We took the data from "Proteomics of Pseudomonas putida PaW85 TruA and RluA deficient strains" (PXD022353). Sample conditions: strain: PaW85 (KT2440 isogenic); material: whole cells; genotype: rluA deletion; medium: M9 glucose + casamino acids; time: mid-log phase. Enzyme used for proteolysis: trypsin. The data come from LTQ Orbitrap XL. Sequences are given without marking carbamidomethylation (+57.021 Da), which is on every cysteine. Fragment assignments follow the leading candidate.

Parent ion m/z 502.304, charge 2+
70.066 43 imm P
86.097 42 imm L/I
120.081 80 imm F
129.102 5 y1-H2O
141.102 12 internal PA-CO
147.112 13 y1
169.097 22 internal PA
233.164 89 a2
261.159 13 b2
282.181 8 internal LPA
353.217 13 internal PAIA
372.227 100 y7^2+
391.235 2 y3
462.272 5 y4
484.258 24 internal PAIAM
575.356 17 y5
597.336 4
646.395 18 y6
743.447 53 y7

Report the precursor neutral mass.
Neutral mass = 2 × (m/z − 1.00728) = 1002.593 Da.

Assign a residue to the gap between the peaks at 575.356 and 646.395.
Observed difference: 71.039. Matching residue: alanine (A). Residue mass: 71.037.

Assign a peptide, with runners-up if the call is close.
FLPAIAMIK [0.99]